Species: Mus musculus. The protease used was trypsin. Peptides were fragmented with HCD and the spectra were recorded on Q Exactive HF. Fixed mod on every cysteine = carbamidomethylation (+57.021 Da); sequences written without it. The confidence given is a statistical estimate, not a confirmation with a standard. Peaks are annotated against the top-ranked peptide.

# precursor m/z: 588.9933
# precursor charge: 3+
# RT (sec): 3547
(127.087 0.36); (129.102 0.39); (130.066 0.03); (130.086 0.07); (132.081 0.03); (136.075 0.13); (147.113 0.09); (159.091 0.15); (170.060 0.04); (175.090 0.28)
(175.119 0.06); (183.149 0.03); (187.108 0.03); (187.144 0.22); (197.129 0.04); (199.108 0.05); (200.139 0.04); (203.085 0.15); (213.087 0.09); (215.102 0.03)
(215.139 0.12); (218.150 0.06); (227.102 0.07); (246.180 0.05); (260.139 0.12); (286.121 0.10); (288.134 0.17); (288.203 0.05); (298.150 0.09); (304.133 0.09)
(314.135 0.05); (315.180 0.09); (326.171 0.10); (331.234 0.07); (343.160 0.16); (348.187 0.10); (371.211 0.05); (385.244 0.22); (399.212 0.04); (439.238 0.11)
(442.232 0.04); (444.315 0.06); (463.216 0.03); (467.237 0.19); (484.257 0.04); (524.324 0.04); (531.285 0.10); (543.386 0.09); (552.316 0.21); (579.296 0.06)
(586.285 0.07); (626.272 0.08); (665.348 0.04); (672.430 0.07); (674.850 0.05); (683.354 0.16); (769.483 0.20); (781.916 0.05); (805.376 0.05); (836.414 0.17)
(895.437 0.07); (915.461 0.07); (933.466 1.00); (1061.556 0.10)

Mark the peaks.
147.113: y1 +K
218.150: y2 +A
331.234: y3 +L
444.315: y4 +I
543.386: y5 +V
672.430: y6 +E
769.483: y7 +P
385.244: y7++
552.316: b5
683.354: b6 +M
895.437: b8 +PD
129.102: y1-H2O
130.086: y1-NH3
200.139: y2-H2O
665.348: b6-H2O
314.135: int. PDT
326.171: int. PEV

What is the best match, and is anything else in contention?
TTVHIMPDTPEVILAK - 0.90
Another precursor seems to contribute: AMTITWKPPLYDGGSK, charge 3, m/z 588.97; its peaks: b2 203.085, b3 304.133, y4 348.187, y5 463.216, y8 836.414, y9 933.466, y10 1061.556